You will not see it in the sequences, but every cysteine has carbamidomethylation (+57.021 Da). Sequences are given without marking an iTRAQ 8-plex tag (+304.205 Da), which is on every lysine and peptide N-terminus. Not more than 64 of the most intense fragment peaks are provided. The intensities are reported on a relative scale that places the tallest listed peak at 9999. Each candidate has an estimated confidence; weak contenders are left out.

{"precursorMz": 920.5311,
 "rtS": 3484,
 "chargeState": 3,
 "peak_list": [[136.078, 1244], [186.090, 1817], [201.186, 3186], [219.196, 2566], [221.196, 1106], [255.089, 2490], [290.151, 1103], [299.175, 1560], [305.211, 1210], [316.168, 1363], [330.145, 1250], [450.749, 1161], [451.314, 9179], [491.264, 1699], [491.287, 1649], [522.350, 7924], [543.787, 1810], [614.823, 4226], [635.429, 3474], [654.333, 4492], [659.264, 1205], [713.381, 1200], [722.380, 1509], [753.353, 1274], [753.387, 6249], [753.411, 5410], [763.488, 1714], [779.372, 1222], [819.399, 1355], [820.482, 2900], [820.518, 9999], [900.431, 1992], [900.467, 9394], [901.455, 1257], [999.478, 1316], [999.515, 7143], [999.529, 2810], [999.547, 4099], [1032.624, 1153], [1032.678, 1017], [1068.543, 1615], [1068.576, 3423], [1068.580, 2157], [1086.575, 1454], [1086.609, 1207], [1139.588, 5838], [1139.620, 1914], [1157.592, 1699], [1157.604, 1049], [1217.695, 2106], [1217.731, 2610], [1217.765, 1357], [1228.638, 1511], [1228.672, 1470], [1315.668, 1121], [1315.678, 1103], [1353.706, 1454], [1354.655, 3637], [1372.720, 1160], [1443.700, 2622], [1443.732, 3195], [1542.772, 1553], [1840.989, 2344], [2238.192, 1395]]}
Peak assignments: 451.314 = y_1, 522.350 = y_2, 635.429 = y_3, 763.488 = y_4, 820.518 = y_5, 1032.678 = y_7, 1217.765 = y_9, 491.264 = b_2, 654.333 = b_3, 753.411 = b_4, 900.467 = b_5, 999.547 = b_6, 1086.575 = b_7, 1157.604 = b_8, 1228.638 = b_9, 1315.678 = b_10, 1372.720 = b_11, 1443.732 = b_12, 1542.772 = b_13, 1840.989 = b_16, 2238.192 = b_20, 1068.576 = b_7-H2O, 1139.620 = b_8-H2O, 136.078 = imm Y, 305.211 = intact tag
Peptide call: GEYVFVSAASGAVGQLVGQLAK (confidence 0.99)
Chemical formula: C111[13C]14H203N31[15N]2O36
Theoretical neutral mass: 2758.5479 Da
Mass error: +8.5 ppm
Matched intensity: 49%
Bond coverage: 19 of 21
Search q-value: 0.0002
Measured neutral mass: 2758.571 Da
Residues the ladder does not order: G1-E2, G14-Q15

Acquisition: This sample is of Arachis hypogaea origin. The sample: run type: fraction series; material: shell; extract: high-pH reversed-phase peptide fraction; itraq channels: mixed treatment conditions. The digesting enzyme was trypsin. The measurements were made on TripleTOF 5600.